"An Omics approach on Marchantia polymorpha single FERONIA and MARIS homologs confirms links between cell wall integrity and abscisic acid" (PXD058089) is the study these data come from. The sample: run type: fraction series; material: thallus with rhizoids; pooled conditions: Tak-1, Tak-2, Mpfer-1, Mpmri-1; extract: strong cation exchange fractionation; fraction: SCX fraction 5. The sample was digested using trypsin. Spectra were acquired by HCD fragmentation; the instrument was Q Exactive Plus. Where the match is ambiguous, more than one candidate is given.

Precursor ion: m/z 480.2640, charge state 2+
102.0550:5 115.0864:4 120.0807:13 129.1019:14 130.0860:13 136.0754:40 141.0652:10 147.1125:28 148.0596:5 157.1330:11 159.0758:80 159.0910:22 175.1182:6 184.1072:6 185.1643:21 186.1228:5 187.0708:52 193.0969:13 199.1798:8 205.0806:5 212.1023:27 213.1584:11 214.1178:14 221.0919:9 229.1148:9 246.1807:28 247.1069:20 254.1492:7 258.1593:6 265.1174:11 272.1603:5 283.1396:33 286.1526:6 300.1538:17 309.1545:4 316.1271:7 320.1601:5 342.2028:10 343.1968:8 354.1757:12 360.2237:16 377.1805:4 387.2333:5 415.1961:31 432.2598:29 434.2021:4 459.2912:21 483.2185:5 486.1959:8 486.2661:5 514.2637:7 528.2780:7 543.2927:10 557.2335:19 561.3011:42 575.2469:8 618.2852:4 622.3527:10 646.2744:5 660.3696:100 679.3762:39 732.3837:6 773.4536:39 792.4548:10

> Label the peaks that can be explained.
147.1125,y1
246.1807,y2
432.2598,y3
561.3011,y4
660.3696,y5
773.4536,y6
387.2333,y6 2+
187.0708,b2
300.1538,b3
129.1019,y1-H2O
130.0860,y1-NH3
543.2927,y4-H2O
159.0758,a2
272.1603,a3
185.1643,IV-CO internal
213.1584,IV internal
258.1593,WV-CO internal
286.1526,WV internal
316.1271,EW internal
342.2028,IVE internal
415.1961,VEW internal
514.2637,VEWV internal
528.2780,IVEW internal
102.0550,Imm-E
159.0910,Imm-W

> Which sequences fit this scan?
DAIVEWVK 0.99